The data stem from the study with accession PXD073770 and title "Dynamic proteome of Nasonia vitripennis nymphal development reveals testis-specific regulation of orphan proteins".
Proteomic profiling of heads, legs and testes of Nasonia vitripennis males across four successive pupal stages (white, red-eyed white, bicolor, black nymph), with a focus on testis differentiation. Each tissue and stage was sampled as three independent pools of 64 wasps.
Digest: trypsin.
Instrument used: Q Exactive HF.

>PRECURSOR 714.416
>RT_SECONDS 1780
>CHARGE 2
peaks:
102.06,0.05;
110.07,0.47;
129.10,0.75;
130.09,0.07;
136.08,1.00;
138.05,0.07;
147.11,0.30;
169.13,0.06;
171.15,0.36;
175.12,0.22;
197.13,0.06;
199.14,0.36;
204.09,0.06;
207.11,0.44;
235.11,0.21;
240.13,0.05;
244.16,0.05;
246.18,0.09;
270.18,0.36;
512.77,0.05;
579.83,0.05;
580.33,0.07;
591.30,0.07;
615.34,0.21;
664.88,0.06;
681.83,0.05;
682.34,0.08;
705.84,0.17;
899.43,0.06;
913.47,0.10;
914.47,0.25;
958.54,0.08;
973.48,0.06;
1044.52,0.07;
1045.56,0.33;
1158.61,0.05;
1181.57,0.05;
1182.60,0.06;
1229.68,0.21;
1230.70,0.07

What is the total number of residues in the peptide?
A total of 13 residues.

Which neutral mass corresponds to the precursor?
1426.817 Da, found by subtracting 1.00728 from the m/z and multiplying the difference by 2.

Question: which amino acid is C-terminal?
K = lysine.

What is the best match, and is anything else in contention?
VVALSNNKENLVK (confidence 0.99)

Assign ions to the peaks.
102.06  imm. E
129.10  y1-18
130.09  y1-17
147.11  y1
171.15  a2
199.14  b2
246.18  y2
270.18  b3
579.83  y10^2
580.33  y10^2 M+1
615.34  y11^2
664.88  y12^2
1045.56  y9
1229.68  y11

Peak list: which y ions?
y1, y2, y9, y10, y11 and y12.

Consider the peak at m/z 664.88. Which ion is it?
m/z 664.88 = y12^2; the last 12 residues (VALSNNKENLVK), charge 2+.

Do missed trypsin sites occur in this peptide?
Yes, 1: after K8.